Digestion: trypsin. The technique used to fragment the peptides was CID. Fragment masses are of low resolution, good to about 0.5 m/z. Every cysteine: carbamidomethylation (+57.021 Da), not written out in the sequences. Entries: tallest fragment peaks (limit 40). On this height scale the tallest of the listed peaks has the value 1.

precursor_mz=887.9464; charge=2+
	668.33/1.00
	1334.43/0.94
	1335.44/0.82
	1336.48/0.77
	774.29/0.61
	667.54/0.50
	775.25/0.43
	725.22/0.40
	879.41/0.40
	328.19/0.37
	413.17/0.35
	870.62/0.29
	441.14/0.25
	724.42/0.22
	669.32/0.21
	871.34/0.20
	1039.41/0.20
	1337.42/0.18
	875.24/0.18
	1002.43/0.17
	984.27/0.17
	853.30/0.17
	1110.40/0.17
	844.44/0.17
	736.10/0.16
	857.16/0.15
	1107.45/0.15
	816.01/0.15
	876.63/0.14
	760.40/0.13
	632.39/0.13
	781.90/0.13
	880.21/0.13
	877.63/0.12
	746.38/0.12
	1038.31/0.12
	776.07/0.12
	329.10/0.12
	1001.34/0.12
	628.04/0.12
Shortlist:
* LVDIPMSNCINSGINK (high)
Mods: only the fixed ones; Elemental formula: C74H127N21O25S2; Error: +1.6 ppm; Share of listed intensity explained: 39%; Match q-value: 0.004; Order taken from the database: L1-V2, P5-N8, C9-I10, N11-K16
Annotation:
- 1334.43: y12+
- 1335.44: y12+ 13C
- 667.54: y12++
- 328.19: b3+
- 413.17: y4-H2O+ or a4+
- 870.62: b8+
- 441.14: b4+
- 724.42: y13++
- 1002.43: y9-NH3+ or a9+
- 853.30: b8-NH3+
- 632.39: y6+
- 781.90: y14++